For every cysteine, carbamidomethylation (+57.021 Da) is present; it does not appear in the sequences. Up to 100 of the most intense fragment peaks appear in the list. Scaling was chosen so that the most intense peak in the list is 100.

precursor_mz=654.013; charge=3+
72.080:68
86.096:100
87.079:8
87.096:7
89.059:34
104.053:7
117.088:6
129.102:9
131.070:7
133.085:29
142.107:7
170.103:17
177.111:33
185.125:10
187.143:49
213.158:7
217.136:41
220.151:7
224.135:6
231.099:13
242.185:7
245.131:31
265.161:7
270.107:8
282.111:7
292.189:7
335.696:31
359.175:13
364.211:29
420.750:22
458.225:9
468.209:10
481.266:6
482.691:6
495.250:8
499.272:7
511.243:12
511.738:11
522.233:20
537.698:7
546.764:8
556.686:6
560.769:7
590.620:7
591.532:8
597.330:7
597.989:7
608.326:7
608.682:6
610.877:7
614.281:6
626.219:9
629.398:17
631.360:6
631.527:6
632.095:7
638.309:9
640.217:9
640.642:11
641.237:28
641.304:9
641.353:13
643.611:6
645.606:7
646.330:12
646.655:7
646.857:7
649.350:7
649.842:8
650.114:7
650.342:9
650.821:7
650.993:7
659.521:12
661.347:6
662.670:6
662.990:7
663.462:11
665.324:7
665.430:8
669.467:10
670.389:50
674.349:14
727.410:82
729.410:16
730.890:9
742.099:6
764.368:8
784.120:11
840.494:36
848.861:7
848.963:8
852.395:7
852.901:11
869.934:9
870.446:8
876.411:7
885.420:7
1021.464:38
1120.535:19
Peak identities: {"y6": 670.389, "y6^2+": 335.696, "y7 +G": 727.410, "y7^2+": 364.211, "y8 +I": 840.494, "y8^2+": 420.750, "b2 +ML": 245.131, "b3 +N": 359.175, "b4 +Y": 522.233, "b6 +IE": 764.368, "b8 +QE": 1021.464, "b9 +V": 1120.535, "a2": 217.136, "int(VI)": 213.158, "int(GPD)": 270.107, "V immonium": 72.080, "L/I immonium": 86.096, "M immonium": 104.053}
Leading candidate: MLNYIEQEVIGPDGLIR 99%
Modifications: none
Formula: C87H142N22O27S
Calculated mass: 1959.0135 Da
Share of listed intensity explained: 43%
From protein: Rhophilin associated tail protein 1 (ROPN1, F6VE27)
Organism: Equus caballus
Order not fixed by the main ion series: M1-L2, I5-E6, Q7-E8, P12-R17

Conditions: This sample is of Equus caballus origin. Experimental condition: material: spermatozoa; method: UHPLC-Q-TOF MS/MS, positive mode. The peptides result from digestion with trypsin. Precursor fragmentation: CID.